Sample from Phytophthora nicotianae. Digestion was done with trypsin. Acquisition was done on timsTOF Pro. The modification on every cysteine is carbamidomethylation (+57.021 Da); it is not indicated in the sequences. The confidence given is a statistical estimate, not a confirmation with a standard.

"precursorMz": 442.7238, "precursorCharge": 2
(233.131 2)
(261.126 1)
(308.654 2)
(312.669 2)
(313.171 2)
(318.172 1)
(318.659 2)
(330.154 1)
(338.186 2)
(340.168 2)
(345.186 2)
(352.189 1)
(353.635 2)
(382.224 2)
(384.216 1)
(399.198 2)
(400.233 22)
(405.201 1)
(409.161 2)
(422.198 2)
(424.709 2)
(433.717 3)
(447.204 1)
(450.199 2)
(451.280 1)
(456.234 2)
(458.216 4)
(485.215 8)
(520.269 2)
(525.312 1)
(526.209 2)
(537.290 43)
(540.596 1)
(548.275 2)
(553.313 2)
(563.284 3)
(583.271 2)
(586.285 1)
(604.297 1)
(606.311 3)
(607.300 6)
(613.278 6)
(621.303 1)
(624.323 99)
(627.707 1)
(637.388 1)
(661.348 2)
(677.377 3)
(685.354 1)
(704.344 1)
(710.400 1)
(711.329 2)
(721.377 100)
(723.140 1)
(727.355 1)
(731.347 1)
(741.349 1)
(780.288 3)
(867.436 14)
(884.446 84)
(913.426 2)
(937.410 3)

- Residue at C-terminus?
  Arginine, symbol R.

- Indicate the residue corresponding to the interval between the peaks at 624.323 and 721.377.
  Gap 97.054: proline (P), residue mass 97.053.

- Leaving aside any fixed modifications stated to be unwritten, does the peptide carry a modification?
  Modifications to report: none.

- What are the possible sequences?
  #1 YPSHGAPR (0.99)

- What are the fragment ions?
  233.131 = a2+, 261.126 = b2+, 312.669 = y6++, 352.189 = y7-H2O++, 382.224 = y4-H2O+, 400.233 = y4+, 433.717 = precursor-H2O++, 485.215 = b4+, 520.269 = y5-NH3+, 537.290 = y5+, 606.311 = y6-H2O+, 607.300 = y6-NH3+, 613.278 = b6+, 624.323 = y6+, 704.344 = y7-NH3+, 721.377 = y7+, 884.446 = precursor+

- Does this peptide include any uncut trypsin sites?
  Count: 0.

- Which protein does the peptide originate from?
  Uncharacterized protein (AM587_10009776, A0A0W8C199), residues 303 to 310; it is shared, with other genes numbering 1.